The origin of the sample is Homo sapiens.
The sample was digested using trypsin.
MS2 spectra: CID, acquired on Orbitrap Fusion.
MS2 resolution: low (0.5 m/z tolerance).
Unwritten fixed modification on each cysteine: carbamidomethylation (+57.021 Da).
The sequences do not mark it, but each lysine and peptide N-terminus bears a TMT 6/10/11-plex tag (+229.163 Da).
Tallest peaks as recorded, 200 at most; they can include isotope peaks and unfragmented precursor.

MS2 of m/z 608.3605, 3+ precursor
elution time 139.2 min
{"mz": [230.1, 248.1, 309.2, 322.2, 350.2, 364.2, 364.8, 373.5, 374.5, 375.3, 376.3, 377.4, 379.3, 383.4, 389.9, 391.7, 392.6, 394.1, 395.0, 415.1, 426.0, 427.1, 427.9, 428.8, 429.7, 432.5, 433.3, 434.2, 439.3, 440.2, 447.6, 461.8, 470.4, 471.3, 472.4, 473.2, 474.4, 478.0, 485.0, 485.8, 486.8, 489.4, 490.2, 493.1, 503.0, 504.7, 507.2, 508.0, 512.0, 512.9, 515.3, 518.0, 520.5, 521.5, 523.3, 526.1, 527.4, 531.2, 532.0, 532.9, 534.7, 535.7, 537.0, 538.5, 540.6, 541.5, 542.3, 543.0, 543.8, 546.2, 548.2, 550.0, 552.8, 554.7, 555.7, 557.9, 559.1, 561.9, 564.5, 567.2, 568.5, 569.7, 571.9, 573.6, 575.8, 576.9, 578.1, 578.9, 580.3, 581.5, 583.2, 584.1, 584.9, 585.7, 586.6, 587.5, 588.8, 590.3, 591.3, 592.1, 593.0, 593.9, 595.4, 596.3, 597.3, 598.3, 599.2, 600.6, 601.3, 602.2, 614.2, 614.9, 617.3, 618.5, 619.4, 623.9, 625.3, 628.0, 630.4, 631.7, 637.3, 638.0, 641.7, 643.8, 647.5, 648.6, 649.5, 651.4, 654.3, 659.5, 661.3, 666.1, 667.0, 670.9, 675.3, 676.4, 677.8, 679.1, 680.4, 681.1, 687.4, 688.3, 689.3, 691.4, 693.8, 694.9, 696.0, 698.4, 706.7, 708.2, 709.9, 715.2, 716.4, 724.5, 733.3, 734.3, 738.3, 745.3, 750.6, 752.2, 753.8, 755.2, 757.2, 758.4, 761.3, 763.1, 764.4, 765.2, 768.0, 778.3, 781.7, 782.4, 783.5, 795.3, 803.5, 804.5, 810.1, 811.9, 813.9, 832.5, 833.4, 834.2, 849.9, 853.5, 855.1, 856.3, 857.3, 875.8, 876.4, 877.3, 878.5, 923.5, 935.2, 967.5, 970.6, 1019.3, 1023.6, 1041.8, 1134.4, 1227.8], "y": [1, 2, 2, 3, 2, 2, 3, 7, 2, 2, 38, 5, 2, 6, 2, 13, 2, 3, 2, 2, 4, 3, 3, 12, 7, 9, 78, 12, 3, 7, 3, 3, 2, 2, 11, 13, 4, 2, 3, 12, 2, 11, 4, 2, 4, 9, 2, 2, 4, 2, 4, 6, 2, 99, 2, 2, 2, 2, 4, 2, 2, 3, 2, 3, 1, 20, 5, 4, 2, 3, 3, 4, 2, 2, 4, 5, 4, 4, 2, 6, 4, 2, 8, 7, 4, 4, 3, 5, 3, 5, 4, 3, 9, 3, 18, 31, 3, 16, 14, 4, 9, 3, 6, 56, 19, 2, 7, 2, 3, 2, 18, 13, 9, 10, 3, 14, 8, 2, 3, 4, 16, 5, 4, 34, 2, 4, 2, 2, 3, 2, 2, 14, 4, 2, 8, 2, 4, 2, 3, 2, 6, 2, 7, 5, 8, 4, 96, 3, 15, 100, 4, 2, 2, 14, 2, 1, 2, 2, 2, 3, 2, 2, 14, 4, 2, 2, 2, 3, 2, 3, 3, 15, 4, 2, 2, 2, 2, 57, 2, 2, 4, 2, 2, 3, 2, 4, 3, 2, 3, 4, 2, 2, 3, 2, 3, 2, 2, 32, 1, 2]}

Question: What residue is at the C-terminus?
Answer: Residue: lysine (K).

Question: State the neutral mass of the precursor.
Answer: Multiplying (m/z − 1.00728) by 3 gives a neutral mass of 1822.060 Da.

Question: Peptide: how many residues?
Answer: 12 residues long.

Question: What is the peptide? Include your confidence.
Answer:
* MGLIIVNAWYGK (high)

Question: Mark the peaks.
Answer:
ion	m/z
y1	376.3
y1 isotope	377.4
y4^2+	391.7
b6^2+	428.8
y2	433.3
y2 isotope	434.2
b7^2+	485.8
b8^2+	521.5
y8^2+	590.3
y3	596.3
y3 isotope	597.3
b9^2+	614.2
b10^2+	696.0
b11^2+	724.5
y4	782.4
y4 isotope	783.5
y5	853.5
y6	967.5
b7	970.6

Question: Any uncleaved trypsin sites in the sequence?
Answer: No missed sites.

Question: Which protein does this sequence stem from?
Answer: DnaJ homolog subfamily C member 11 (DNAJC11, Q9NVH1), residues 460 to 471.

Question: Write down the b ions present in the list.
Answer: b6, b7, b8, b9, b10 and b11.